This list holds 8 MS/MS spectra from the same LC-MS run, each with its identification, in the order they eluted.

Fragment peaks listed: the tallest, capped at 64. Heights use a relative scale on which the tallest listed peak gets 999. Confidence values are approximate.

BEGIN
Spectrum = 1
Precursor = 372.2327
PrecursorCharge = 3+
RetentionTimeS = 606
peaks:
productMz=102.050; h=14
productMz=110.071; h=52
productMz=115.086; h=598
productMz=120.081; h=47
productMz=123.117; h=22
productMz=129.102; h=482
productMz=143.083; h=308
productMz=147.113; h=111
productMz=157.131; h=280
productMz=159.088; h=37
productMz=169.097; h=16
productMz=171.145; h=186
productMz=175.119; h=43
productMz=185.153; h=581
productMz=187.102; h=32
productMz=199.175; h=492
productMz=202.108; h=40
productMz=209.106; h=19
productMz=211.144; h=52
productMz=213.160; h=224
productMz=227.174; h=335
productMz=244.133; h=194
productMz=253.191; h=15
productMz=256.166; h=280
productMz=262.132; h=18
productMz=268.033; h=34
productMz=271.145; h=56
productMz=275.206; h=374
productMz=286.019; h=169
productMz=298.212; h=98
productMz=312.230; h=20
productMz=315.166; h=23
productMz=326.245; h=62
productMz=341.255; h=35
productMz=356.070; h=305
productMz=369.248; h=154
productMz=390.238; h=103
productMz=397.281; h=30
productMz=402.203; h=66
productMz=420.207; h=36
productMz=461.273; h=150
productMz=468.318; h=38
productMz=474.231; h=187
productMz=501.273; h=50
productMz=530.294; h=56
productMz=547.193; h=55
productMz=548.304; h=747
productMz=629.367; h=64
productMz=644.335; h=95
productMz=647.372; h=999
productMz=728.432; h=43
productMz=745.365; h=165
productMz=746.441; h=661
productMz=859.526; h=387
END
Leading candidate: AAILVVSADKK 0.99
Precursor error: +0.5 ppm
Share of listed intensity explained: 66%
What each peak is: 115.086 a2; 129.102 y1-H2O; 143.083 b2; 147.113 y1; 213.160 internal LV; 227.174 internal IL; 256.166 b3; 275.206 y2; 298.212 internal AIL; 312.230 internal LVV; 315.166 internal ADK; 326.245 internal ILV; 341.255 a4; 369.248 b4; 390.238 y3; 397.281 internal AILV; 461.273 y4; 468.318 b5; 530.294 y5-H2O; 548.304 y5; 629.367 y6-H2O; 647.372 y6; 728.432 y7-H2O; 746.441 y7; 859.526 y8

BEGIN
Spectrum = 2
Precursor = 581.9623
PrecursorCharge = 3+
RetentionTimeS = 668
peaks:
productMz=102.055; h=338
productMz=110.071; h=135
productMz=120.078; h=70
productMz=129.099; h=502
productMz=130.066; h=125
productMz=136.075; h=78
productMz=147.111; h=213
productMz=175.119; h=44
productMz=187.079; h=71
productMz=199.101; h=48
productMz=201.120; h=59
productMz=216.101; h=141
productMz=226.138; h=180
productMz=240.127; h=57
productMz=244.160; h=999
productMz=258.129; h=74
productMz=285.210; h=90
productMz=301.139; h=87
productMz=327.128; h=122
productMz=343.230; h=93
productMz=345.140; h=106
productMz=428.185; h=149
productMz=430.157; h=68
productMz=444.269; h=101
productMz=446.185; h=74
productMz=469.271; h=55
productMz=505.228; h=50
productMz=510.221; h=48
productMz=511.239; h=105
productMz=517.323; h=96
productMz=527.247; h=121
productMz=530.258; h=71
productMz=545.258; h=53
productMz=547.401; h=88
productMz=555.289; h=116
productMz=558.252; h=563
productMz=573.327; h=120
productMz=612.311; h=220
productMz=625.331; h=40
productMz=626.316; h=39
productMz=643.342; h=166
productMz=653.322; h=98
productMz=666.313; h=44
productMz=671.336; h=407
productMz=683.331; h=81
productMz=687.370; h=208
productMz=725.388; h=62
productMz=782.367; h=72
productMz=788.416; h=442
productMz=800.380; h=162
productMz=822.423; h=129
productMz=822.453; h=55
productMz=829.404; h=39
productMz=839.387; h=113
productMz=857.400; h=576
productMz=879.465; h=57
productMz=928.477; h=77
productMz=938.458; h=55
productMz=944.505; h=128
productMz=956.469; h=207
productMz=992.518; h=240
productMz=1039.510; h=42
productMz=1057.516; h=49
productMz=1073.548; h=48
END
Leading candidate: KGDQEIEGVTNETVPK 0.99
Precursor error: -2.1 ppm
Share of listed intensity explained: 50%
What each peak is: 102.055 immonium E; 147.111 y1; 327.128 internal TNE-H2O; 343.230 y3; 345.140 internal TNE; 430.157 internal GDQE; 446.185 internal TNET; 530.258 a5; 558.252 b5; 573.327 y5; 643.342 a6; 653.322 b6-H2O; 671.336 b6; 687.370 y6; 782.367 b7-H2O; 788.416 y7; 800.380 b7; 829.404 a8; 839.387 b8-H2O; 857.400 b8; 928.477 a9; 938.458 b9-H2O; 944.505 y9; 956.469 b9; 1039.510 b10-H2O; 1057.516 b10; 1073.548 y10

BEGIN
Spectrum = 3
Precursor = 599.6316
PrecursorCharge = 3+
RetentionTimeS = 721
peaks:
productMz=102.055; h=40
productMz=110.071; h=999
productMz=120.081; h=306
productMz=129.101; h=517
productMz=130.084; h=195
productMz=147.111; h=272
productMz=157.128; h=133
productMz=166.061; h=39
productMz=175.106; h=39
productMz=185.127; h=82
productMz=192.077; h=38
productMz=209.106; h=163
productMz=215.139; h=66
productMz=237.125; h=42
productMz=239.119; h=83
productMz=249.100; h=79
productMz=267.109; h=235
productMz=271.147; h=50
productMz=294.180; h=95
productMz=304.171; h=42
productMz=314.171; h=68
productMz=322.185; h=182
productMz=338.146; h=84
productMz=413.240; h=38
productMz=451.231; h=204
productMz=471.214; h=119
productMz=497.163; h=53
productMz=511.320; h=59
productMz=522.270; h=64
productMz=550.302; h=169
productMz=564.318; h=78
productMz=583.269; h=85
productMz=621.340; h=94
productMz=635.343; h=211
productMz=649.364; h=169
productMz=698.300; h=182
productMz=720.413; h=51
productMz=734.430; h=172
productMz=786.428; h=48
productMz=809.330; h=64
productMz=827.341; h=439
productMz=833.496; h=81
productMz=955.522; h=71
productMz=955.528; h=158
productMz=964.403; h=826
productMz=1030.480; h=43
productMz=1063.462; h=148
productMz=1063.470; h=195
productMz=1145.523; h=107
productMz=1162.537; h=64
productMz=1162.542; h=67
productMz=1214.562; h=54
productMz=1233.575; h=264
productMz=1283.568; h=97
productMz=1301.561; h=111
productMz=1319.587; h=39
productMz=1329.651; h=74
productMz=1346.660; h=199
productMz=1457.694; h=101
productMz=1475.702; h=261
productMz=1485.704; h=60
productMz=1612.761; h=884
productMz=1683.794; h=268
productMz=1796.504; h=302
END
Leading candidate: IAHEIAVVHEDDSSFK 0.99
Precursor error: -0.6 ppm
Share of listed intensity explained: 76%
What each peak is: 102.055 immonium E; 110.071 immonium H; 120.081 immonium F; 129.101 y1-H2O; 147.111 y1; 185.127 b2; 249.100 internal HE-H2O; 267.109 internal HE; 294.180 y2; 304.171 b3-H2O; 314.171 internal EIA; 322.185 b3; 338.146 internal AHE; 413.240 internal EIAV; 451.231 b4; 497.163 internal HEDD; 550.302 b10++; 564.318 b5; 583.269 y5; 635.343 b6; 698.300 y6; 734.430 b7; 809.330 y7-H2O; 827.341 y7; 833.496 b8; 964.403 y8; 1063.470 y9; 1145.523 y10-NH3; 1162.537 y10; 1233.575 y11; 1329.651 b12; 1346.660 y12; 1457.694 y13-H2O; 1475.702 y13; 1485.704 b14-H2O; 1612.761 y14; 1683.794 y15

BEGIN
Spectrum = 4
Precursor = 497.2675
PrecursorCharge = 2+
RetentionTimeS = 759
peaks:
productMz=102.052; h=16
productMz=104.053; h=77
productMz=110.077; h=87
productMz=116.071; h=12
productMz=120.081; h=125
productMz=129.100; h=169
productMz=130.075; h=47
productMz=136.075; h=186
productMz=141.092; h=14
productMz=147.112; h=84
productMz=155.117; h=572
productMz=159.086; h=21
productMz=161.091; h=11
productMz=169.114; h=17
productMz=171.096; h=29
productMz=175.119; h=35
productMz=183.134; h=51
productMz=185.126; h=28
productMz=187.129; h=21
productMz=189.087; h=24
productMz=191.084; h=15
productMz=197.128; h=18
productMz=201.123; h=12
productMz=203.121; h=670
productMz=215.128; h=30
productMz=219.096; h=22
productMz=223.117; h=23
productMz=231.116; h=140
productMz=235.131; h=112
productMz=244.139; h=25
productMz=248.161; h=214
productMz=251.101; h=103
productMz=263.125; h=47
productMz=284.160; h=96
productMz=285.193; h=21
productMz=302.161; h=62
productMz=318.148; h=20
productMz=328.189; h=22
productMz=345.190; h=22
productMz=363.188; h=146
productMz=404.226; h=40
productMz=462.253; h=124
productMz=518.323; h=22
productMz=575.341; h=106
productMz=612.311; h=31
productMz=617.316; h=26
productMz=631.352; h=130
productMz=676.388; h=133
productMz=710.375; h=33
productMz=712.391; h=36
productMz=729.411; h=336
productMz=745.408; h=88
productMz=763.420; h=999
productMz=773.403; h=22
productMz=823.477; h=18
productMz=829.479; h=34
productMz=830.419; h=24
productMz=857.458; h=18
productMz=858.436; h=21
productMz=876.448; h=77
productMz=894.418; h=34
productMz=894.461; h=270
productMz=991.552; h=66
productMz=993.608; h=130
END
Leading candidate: VMSTLVDTK 0.99
Precursor error: -0.8 ppm
Share of listed intensity explained: 54%
What each peak is: 104.053 immonium M; 147.112 y1; 161.091 internal ST-CO; 189.087 internal ST; 203.121 a2; 223.117 y4-NH3++; 231.116 b2; 248.161 y2; 318.148 b3; 328.189 internal LVD; 363.188 y3; 462.253 y4; 575.341 y5; 631.352 b6; 676.388 y6; 745.408 y7-H2O; 763.420 y7; 876.448 y8-H2O; 894.461 y8

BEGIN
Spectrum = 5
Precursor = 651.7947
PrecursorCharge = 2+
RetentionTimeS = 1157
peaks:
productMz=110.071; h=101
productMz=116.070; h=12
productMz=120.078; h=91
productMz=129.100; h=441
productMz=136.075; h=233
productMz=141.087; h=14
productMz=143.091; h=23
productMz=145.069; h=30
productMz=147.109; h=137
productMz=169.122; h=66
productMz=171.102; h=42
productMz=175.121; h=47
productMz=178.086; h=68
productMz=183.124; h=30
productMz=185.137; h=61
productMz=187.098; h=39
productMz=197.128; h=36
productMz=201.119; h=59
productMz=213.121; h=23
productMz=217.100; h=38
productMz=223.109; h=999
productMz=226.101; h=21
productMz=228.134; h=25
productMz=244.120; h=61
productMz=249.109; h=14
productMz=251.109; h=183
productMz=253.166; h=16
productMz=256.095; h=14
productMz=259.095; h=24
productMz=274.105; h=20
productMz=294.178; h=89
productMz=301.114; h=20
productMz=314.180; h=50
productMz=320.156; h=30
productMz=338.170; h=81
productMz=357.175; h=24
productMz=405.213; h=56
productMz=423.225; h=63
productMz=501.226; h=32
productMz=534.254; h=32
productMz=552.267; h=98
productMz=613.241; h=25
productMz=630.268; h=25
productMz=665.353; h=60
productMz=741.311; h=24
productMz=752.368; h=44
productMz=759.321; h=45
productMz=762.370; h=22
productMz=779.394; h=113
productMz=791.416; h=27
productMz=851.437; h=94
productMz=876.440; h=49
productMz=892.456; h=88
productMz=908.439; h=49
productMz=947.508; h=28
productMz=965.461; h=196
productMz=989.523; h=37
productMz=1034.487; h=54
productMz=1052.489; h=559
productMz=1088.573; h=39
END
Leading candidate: SYSGENLEEFK 0.99
Precursor error: -2.1 ppm
Share of listed intensity explained: 54%
What each peak is: 136.075 immonium Y; 223.109 a2; 228.134 internal NL; 256.095 internal SGE-H2O; 259.095 internal EE; 274.105 internal SGE; 294.178 y2; 301.114 internal GEN; 357.175 internal ENL; 405.213 y3-H2O; 423.225 y3; 534.254 y4-H2O; 552.267 y4; 665.353 y5; 762.370 y6-NH3; 779.394 y6; 908.439 y7; 965.461 y8; 1034.487 y9-H2O; 1052.489 y9

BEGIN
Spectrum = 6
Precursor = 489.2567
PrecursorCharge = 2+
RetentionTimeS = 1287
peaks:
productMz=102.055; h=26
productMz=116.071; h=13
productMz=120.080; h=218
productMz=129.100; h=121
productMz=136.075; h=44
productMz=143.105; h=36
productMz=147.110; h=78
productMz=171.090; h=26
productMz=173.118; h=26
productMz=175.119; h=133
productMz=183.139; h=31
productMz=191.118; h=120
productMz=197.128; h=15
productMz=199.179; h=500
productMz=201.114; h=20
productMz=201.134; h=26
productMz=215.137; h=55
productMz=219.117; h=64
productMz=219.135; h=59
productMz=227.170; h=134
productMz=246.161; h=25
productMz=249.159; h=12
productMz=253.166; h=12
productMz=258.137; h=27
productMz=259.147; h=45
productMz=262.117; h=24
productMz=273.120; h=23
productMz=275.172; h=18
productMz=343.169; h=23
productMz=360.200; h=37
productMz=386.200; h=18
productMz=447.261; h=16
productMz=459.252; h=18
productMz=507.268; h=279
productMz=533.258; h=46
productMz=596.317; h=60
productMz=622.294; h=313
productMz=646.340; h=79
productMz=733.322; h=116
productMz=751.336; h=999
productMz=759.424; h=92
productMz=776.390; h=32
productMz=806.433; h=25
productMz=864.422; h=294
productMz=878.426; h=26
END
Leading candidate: LLEDFNAR 0.99
Precursor error: +1.1 ppm
Share of listed intensity explained: 67%
What each peak is: 102.055 immonium E; 120.080 immonium F; 175.119 y1; 199.179 a2; 262.117 internal FN; 343.169 y3-NH3; 360.200 y3; 507.268 y4; 622.294 y5; 733.322 y6-H2O; 751.336 y6; 864.422 y7

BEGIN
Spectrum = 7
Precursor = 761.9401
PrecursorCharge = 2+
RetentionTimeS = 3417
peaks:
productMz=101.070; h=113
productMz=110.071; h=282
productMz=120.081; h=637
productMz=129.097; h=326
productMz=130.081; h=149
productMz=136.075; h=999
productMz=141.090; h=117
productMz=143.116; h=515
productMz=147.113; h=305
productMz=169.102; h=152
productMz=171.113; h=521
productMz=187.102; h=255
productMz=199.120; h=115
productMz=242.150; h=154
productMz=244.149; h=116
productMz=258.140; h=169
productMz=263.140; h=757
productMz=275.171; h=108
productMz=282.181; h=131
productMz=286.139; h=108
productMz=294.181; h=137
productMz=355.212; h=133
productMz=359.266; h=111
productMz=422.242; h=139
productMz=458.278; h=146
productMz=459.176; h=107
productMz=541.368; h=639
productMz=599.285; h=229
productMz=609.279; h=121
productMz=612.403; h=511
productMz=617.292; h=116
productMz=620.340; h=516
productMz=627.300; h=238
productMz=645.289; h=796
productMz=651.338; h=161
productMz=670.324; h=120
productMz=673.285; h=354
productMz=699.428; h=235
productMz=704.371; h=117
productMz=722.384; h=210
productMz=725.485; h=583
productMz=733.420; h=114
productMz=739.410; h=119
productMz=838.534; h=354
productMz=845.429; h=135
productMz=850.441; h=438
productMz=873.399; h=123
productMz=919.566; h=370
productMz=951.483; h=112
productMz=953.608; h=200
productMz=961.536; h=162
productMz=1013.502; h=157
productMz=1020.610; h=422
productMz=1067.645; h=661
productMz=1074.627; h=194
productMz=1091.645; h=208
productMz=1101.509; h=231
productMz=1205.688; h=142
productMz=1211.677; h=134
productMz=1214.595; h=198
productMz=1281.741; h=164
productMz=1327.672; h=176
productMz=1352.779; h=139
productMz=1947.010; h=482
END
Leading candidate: IGFNATGYAGLVLVK 0.90
Precursor error: +6.6 ppm
Share of listed intensity explained: 27%
What each peak is: 120.081 immonium F; 136.075 immonium Y; 143.116 a2; 147.113 y1; 171.113 b2; 242.150 internal AGL; 359.266 y3; 919.566 y9; 1020.610 y10; 1074.627 y11-NH3; 1091.645 y11; 1205.688 y12

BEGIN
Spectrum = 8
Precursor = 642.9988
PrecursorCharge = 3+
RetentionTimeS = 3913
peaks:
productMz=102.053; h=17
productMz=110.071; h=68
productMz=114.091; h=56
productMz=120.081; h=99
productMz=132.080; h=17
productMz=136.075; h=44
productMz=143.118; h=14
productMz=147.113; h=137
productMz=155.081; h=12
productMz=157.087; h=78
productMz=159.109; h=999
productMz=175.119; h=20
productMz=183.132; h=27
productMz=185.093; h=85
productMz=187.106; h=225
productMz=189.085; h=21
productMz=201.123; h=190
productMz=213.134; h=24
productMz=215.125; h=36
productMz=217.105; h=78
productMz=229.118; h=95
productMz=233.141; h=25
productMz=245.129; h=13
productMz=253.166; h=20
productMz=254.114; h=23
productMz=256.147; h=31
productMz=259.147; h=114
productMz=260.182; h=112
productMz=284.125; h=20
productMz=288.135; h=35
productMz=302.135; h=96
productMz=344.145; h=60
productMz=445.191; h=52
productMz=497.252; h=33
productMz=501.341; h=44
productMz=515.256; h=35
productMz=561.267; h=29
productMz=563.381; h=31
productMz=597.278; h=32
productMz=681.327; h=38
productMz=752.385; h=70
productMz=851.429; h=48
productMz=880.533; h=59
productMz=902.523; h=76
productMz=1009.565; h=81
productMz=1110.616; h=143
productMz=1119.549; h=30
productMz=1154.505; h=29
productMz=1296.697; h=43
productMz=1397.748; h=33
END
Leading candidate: SVDLDTWTEEHLAAVLK 0.99
Precursor error: +0.6 ppm
Share of listed intensity explained: 28%
What each peak is: 110.071 immonium H; 147.113 y1; 187.106 b2; 284.125 b3-H2O; 302.135 b3; 344.145 internal DLD; 445.191 internal DLDT; 501.341 y5; 880.533 y8; 1009.565 y9; 1110.616 y10; 1296.697 y11; 1397.748 y12

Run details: The proteins had been digested by trypsin.